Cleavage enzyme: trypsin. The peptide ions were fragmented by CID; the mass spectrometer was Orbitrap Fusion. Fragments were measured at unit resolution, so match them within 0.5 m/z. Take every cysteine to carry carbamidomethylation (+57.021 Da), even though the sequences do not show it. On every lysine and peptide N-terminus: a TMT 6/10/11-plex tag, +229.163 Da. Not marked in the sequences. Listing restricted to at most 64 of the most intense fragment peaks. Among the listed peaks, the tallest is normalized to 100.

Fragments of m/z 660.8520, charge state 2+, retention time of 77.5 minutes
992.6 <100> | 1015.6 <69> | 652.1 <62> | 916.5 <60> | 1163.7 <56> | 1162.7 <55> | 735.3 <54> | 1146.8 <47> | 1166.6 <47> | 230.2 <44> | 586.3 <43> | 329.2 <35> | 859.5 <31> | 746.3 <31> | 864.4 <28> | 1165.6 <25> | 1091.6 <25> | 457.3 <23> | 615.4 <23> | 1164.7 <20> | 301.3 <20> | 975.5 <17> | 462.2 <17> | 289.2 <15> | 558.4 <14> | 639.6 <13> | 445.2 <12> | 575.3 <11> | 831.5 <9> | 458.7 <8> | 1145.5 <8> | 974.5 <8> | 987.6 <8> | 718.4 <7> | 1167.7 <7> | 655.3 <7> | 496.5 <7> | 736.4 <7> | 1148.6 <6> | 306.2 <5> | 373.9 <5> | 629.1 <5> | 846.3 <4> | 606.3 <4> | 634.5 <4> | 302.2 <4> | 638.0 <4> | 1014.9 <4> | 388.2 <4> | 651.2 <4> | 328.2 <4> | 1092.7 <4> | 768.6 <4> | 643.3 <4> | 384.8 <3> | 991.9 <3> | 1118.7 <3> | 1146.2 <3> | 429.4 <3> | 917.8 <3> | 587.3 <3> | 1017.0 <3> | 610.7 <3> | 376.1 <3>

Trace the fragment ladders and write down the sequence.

At charge 2+, a precursor m/z of 660.8520 gives a neutral mass of 1319.689 Da.

y ions in order from the C-terminus, measured from water plus a proton (19.018):
y2 306.2: +287.2 = a gap, perhaps M + R, or T + W
y ion 462.2: +156.0 = a gap, perhaps R, or G + V
y ion 575.3: +113.1 = L/I
y ion 735.3: +160.0 = C(+57.02)
y ion 864.4: +129.1 = E
y ion 992.6: +128.2 = Q
Spacing between the final y ion and MH+: 328.1 = V with the terminal +229.16

b ladder, starting at 1.007 for a proton, read from the N-terminus:
b1 329.2: +328.2 = V with the terminal +229.16
b2 457.3: +128.1 = Q
b3 586.3: +129.0 = E
b4 746.3: +160.0 = C(+57.02)
b5 859.5: +113.2 = L/I
b6 916.5: +57.0 = G
b7 1015.6: +99.1 = V
The whole peptide (MH+ - H2O) lies 287.1 above the last b ion, matching a gap, perhaps M + R, or T + W

Partial sequence: VQECLGV<gap 287.2>. Mass does not tell L from I, so L stands for either.

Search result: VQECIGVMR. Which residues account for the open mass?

- MR: calculated 287.142, observed 287.2
The peptide's calculated mass is 1319.689 Da.

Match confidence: 0.99
Fragment matches:
- 289.2: y2-NH3
- 301.3: a1
- 306.2: y2
- 329.2: b1
- 388.2: y3-NH3
- 429.4: a2
- 445.2: y4-NH3
- 457.3: b2
- 462.2: y4
- 558.4: a3
- 575.3: y5
- 586.3: b3
- 587.3: b3 M+1
- 652.1: prec-H2O 2+
- 735.3: y6
- 736.4: y6 M+1
- 746.3: b4
- 831.5: a5
- 859.5: b5
- 864.4: y7
- 916.5: b6
- 974.5: y8-H2O
- 975.5: y8-NH3
- 987.6: a7
- 992.6: y8
- 1015.6: b7